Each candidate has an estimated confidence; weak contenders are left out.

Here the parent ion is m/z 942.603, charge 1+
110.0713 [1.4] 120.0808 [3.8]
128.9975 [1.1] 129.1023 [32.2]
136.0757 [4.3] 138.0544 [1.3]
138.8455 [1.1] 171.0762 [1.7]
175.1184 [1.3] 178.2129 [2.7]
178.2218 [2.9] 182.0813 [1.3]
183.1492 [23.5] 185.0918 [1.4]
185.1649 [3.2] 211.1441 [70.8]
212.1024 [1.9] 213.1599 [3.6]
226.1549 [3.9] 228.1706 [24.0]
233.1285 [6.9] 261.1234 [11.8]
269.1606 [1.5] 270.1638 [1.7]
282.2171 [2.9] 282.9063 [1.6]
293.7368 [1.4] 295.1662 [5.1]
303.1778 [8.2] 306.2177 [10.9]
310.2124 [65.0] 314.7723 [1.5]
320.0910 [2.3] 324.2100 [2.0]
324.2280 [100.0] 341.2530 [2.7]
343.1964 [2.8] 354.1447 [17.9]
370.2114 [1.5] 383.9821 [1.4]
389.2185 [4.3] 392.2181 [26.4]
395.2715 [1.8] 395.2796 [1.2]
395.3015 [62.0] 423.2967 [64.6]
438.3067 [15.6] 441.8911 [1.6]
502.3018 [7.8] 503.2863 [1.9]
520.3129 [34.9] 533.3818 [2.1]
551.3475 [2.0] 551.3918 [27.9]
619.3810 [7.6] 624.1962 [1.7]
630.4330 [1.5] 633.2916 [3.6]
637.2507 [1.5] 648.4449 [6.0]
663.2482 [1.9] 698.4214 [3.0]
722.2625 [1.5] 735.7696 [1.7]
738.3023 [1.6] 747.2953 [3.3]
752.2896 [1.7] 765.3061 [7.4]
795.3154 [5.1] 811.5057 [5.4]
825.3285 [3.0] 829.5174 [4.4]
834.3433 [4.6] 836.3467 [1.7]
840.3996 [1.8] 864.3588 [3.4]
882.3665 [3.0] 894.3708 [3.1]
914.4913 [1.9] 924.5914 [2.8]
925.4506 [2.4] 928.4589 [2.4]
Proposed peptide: LPLVKPYL
Confidence: 0.99
Mods: none; Chemical formula: C48H79N9O10; Matched intensity: 77%; Bond coverage: 7 of 7; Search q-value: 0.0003
Peak annotations: 136.0757: immonium Y | 183.1492: a2 | 185.1649: internal LV-CO | 211.1441: b2 | 213.1599: internal LV | 226.1549: internal KP | 228.1706: internal VK | 233.1285: internal PY-CO | 261.1234: internal PY | 295.1662: y2 | 310.2124: internal PLV | 324.2280: b3 | 341.2530: internal LVK | 389.2185: internal KPY | 392.2181: y3 | 395.3015: a4 | 423.2967: b4 | 438.3067: internal PLVK | 502.3018: y4-H2O | 503.2863: y4-NH3 | 520.3129: y4 | 533.3818: b5-H2O | 551.3918: b5 | 619.3810: y5 | 630.4330: b6-H2O | 648.4449: b6 | 698.4214: internal PLVKPY | 811.5057: b7 | 829.5174: y7 | 924.5914: p-H2O

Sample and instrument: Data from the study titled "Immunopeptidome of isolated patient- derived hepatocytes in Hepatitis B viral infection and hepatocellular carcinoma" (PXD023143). The sample comes from Homo sapiens. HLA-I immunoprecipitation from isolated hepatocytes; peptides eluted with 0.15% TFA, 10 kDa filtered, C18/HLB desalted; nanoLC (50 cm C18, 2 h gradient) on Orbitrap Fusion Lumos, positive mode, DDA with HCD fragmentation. Sample conditions: extract: HLA-I bound peptides (immunoprecipitation). No protease was added before measurement. The measurements used Orbitrap Fusion Lumos as the mass spectrometer and HCD for fragmentation.